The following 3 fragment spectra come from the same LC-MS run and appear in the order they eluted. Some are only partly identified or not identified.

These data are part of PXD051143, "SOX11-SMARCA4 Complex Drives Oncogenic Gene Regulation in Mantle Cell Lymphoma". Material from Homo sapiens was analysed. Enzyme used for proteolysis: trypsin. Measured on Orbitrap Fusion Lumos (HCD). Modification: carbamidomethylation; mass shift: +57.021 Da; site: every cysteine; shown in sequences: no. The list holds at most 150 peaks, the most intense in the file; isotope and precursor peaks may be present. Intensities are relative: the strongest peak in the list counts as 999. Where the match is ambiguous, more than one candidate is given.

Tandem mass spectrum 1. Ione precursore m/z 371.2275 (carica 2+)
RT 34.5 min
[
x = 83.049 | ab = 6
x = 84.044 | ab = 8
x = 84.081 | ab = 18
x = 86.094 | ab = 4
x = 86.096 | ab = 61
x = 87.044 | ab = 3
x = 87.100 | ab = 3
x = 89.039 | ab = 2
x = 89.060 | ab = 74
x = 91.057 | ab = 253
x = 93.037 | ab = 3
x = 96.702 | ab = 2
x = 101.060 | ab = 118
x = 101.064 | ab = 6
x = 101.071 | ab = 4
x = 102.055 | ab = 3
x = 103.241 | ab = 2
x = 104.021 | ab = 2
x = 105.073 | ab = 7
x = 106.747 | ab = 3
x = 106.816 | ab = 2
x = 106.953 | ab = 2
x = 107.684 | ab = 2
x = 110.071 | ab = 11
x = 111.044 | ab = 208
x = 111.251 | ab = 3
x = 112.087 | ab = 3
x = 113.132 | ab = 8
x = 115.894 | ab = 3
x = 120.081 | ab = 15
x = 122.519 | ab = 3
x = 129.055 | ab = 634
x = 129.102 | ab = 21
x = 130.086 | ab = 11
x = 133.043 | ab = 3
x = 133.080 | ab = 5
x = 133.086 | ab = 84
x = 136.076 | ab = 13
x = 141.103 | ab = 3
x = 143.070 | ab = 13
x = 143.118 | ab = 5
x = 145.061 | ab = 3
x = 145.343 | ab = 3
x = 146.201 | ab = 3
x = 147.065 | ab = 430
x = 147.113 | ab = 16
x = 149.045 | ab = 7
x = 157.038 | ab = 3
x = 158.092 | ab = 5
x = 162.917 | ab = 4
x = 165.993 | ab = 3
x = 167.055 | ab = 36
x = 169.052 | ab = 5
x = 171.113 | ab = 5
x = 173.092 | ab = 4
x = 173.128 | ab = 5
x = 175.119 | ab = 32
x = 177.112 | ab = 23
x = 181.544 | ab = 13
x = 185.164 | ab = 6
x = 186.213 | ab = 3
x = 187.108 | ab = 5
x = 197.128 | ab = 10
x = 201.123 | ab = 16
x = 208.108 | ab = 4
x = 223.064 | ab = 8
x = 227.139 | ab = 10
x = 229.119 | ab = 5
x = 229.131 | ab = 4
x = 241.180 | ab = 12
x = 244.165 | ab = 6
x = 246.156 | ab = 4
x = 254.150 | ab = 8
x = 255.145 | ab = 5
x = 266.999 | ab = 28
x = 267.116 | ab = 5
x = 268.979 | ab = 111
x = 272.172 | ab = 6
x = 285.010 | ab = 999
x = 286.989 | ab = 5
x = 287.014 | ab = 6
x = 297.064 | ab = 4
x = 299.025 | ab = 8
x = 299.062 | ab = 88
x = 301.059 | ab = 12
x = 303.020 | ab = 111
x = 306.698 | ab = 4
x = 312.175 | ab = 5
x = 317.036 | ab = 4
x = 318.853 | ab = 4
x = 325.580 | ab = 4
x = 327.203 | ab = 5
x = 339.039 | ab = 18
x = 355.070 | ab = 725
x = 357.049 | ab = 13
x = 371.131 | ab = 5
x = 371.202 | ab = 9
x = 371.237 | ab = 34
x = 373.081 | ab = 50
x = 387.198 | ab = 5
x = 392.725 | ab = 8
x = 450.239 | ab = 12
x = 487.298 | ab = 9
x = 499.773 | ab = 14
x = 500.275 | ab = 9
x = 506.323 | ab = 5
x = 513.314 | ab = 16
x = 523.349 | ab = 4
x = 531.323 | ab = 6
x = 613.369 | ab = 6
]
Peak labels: y1 +R 175.119; y2 +A 246.156; y1-NH3 158.092; y2-NH3 229.131; imm K-NH3 84.081; imm R-NH3 112.087
Top hit: KPGRGAR - 55%
Observed mass: 740.440 Da

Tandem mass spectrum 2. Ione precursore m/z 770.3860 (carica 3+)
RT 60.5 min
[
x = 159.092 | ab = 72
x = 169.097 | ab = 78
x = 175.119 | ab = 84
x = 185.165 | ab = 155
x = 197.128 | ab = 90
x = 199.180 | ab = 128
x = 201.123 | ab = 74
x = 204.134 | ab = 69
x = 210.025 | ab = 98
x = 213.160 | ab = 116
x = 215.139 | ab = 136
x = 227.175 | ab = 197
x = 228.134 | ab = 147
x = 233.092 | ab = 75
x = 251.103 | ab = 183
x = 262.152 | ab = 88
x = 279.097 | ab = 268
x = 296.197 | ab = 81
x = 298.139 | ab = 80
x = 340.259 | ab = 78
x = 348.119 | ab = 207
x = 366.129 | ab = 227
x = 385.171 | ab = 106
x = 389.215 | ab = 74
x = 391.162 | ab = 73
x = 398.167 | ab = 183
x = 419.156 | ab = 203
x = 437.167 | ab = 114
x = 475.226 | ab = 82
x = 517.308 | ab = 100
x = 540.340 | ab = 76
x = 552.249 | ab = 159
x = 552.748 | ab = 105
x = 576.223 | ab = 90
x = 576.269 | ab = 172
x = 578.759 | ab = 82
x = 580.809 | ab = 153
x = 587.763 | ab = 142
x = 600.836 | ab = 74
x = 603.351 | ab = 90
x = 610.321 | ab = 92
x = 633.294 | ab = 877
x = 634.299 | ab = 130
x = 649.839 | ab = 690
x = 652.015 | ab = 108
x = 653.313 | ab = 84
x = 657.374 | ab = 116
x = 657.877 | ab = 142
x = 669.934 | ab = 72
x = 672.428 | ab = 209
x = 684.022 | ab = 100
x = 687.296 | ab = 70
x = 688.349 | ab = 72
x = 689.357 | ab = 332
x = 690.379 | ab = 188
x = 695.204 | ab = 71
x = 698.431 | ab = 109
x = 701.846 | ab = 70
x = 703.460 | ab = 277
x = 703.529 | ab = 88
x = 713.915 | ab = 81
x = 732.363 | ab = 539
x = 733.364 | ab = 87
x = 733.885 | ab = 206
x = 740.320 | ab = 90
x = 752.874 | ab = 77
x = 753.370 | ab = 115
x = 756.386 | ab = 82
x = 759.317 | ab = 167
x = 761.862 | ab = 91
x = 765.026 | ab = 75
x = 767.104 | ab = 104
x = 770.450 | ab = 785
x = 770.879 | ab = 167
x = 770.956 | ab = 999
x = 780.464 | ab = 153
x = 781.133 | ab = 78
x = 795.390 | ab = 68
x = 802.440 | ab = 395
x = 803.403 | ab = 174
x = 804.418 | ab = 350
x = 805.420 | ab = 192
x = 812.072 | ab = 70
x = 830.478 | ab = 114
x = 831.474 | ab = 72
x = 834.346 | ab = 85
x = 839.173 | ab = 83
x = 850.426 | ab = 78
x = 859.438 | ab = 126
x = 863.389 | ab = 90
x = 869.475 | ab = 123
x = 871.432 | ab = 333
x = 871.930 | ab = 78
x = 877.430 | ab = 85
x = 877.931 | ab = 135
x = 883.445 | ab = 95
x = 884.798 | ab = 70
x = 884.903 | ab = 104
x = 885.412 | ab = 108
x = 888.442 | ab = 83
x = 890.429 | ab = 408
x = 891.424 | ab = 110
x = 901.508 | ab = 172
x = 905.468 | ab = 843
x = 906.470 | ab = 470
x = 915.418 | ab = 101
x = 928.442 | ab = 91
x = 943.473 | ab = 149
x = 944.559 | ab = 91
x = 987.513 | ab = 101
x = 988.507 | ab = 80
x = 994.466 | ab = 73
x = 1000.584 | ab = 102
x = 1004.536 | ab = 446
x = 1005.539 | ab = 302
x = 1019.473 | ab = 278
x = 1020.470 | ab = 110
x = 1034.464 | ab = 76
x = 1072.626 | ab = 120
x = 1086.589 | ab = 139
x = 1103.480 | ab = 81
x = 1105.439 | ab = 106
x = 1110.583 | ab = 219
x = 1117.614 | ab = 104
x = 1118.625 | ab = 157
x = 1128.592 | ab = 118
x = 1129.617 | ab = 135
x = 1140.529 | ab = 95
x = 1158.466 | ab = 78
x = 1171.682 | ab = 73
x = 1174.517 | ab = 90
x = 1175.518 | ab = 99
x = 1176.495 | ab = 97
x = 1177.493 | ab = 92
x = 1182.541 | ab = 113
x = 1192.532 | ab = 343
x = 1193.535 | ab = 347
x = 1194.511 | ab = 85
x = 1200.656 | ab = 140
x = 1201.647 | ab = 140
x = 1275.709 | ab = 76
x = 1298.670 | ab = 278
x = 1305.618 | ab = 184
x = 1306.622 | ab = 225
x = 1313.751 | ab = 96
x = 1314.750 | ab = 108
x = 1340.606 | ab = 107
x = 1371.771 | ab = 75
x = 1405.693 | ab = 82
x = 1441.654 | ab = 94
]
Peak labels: y1 +R 175.119; y5 603.351; y6 +S 690.379; y7 +N 804.418; y8 +T 905.468; y9 +V 1004.536; y10 +L 1117.614; b8 834.346; b10 +SL 1034.464; b12 +SA 1192.532; b13 +L 1305.618; b13++ 653.313; b15++ +VT 753.370; y8-NH3 888.442; y9-NH3 987.513; b11-H2O 1103.480; b11-H2O++ 552.249; b12-H2O 1174.517; b12-H2O++ 587.763; b11-H2O++ 13C 552.748; y7 13C 805.420; y8 13C 906.470; y9 13C 1005.539; b12-H2O 13C 1175.518; b12 13C 1193.535; b13 13C 1306.622
Top hit: KDDASESTSLSALVTNSDLSLR - 90%
Backbone bonds with an ion: 9 of 21
Protein match: FGFR1 oncogene partner 2 (FGFR1OP2, Q9NVK5)
Protein's organism: Homo sapiens
Observed mass: 2308.136 Da

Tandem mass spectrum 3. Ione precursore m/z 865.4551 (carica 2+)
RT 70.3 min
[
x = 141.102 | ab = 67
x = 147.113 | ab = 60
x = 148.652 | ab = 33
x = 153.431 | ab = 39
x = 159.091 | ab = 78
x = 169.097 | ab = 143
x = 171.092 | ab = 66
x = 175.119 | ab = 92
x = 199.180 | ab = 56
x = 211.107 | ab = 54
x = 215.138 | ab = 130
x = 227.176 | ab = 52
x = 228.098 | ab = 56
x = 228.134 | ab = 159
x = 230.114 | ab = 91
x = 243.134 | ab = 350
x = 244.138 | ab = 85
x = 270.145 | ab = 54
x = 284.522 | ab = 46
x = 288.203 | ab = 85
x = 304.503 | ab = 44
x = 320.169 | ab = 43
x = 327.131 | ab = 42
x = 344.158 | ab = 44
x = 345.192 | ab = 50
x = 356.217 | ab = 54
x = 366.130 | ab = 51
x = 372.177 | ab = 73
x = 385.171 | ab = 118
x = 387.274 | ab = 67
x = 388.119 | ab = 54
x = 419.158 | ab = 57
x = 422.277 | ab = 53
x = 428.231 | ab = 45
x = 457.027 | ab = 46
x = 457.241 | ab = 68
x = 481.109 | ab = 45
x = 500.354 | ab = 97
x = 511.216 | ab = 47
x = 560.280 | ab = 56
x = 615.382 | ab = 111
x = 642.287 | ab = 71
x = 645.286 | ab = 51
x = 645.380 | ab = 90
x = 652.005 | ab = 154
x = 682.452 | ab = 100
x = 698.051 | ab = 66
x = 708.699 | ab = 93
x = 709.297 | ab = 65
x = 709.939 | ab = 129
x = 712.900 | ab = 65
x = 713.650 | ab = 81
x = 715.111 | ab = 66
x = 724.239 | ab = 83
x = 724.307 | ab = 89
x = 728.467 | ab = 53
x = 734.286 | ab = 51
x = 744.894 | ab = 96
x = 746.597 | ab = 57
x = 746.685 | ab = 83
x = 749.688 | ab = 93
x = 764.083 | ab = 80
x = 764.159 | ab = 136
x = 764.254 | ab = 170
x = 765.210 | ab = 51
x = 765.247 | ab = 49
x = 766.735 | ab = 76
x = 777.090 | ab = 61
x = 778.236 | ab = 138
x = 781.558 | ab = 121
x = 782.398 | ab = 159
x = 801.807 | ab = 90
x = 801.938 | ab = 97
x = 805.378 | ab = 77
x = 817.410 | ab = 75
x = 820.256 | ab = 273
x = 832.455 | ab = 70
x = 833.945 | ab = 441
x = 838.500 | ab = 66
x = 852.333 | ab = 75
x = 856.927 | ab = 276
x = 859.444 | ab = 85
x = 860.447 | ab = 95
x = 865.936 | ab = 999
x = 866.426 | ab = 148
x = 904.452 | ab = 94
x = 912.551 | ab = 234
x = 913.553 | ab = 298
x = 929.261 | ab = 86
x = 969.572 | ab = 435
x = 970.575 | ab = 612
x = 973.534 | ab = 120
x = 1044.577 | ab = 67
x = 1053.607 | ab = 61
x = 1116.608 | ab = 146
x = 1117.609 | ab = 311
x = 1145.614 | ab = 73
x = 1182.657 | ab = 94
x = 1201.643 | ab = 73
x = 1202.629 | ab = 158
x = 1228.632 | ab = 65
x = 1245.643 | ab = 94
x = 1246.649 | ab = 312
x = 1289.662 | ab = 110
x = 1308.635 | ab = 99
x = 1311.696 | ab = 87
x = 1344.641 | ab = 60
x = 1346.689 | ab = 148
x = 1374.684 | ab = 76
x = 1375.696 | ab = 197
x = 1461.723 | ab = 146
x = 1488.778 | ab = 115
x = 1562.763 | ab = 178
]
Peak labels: y1 +R 175.119; y2 +L 288.203; y3 +V 387.274; y4 +L 500.354; y5 +D 615.382; y6 +L 728.467; y8 +PS 912.551; y9 +G 969.572; y10 +M(+15.99) 1116.608; y11 +E 1245.643; y12 +E 1374.684; b2 +IE 243.134; b3 +L 356.217; y11-NH3 1228.632; a2 215.138; int. ELE 372.177; b2 13C 244.138
Top hit: IELEEM(+15.99)GPSLDLVLR - 99%
Backbone bonds with an ion: 12 of 14
Protein match: Ribosome production factor 2 homolog (RPF2, Q9H7B2)
Protein's organism: Homo sapiens
Observed mass: 1728.896 Da